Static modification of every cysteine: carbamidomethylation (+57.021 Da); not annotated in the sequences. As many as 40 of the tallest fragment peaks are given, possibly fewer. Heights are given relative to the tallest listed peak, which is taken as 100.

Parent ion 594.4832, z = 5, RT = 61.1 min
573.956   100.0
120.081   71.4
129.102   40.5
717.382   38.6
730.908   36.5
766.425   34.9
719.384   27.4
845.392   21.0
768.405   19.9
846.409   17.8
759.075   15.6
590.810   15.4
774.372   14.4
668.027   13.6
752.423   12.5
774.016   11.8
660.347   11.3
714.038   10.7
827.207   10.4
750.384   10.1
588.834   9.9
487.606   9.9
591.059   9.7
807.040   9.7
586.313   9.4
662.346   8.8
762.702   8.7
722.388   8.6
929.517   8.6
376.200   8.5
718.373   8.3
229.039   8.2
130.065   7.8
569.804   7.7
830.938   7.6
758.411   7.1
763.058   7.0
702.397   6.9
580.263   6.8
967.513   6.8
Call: KKFEEFQTDMAAHEERVNEVNQFAA [uncertain, 60%]; else anything else [uncertain, 40%]
Neutral mass: 2967.380 Da
Fragment matches: 120.081 = immonium F, 129.102 = b2(2+), 774.016 = b19(3+), 807.040 = b20(3+), 662.346 = b5

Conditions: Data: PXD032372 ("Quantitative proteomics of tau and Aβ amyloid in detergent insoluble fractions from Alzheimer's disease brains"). The analysed material came from Homo sapiens. Conditions of this sample: material: frontal cortex; clinical group: Alzheimer's disease. The digesting enzyme was Lys-N. Instrument: Orbitrap Eclipse, HCD.